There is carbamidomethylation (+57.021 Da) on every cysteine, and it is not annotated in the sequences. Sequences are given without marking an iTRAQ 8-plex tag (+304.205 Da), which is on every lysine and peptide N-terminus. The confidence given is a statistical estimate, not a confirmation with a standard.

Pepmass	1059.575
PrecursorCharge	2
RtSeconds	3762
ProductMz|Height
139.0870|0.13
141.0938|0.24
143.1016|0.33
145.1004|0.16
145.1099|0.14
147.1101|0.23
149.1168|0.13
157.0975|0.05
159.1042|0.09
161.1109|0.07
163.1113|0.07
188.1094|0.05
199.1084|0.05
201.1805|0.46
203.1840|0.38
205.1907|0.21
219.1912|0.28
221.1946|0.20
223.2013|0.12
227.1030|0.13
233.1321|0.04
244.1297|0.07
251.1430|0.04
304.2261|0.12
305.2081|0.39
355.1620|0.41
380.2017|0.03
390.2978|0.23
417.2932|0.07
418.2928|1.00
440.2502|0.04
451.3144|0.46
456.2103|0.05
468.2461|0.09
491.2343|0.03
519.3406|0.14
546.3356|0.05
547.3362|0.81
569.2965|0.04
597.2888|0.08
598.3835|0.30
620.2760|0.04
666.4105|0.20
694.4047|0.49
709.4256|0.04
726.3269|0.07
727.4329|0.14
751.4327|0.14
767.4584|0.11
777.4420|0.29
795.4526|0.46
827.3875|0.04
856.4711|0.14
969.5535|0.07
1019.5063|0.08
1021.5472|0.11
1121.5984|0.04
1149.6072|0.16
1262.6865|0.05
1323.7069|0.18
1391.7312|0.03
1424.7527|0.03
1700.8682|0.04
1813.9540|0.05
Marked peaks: 451.31 (y1 +K) | 598.38 (y2 +F) | 727.43 (y3 +E) | 856.47 (y4 +E) | 969.55 (y5 +I) | 1323.71 (y8 +PEQ) | 1424.75 (y9 +T) | 1700.87 (y11 +EF) | 418.29 (b1 +I) | 547.34 (b2 +E) | 694.40 (b3 +F) | 795.45 (b4 +T) | 1021.55 (b6 +PE) | 1149.61 (b7 +Q) | 1262.69 (b8 +I) | 1391.73 (b9 +E) | 777.44 (b4-H2O) | 390.30 (a1) | 519.34 (a2) | 666.41 (a3) | 767.46 (a4) | 199.11 (internal TP) | 227.10 (internal PE) | 355.16 (internal PEQ) | 456.21 (internal TPEQ) | 468.25 (internal PEQI) | 597.29 (internal PEQIE) | 726.33 (internal PEQIEE)
Best hit: IEFTPEQIEEFK
Confidence: firm
PTMs: only the fixed ones
Calculated mass: 2117.1506 Da
Bond coverage: 10 of 11
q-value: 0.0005

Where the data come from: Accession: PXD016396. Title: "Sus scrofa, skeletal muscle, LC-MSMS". Sample species: Sus scrofa domesticus. Conditions of this sample: run type: fraction series; strain: Duroc x Landrace x Large White crossbred; material: longissimus dorsi skeletal muscle; multiplexed diets: control (1.31% lysine), lysine deficiency (0.83% lysine), lysine rescue, pooled reference; fraction: 10. The proteins were cleaved with trypsin. Which instrument and fragmentation? Orbitrap Fusion and HCD.